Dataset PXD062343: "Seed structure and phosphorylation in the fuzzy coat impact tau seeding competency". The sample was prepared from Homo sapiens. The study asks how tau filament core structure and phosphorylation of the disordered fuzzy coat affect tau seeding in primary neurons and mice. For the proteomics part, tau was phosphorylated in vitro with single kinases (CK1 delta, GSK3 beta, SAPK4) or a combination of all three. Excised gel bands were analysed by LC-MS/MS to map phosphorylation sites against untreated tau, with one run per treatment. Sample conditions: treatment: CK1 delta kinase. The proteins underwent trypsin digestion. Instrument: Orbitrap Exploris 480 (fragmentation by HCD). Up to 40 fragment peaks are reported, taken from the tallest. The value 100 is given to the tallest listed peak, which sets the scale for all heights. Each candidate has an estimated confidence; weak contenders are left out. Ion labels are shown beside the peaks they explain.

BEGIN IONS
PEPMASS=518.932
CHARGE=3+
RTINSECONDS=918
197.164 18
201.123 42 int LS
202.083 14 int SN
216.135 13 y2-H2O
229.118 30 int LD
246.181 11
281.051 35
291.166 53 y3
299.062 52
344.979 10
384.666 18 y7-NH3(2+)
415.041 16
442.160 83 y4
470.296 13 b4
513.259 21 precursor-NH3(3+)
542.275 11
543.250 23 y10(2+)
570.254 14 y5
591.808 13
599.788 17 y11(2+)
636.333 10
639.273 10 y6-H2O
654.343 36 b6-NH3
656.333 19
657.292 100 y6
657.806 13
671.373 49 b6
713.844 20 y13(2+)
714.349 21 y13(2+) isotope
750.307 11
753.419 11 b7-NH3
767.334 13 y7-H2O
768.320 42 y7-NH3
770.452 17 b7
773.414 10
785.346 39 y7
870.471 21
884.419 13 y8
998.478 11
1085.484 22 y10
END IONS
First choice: KLDLSNVQSKC(triox)GSK (90%)
Modified residues: trioxidation on C11 | Monoisotopic mass: 1553.7719 Da | Intensity explained: 74% | Cleavages seen: 9 of 13 | Protein match: Microtubule-associated protein tau (MAPT, P10636) | Protein positions: 598-611 | Organism: Homo sapiens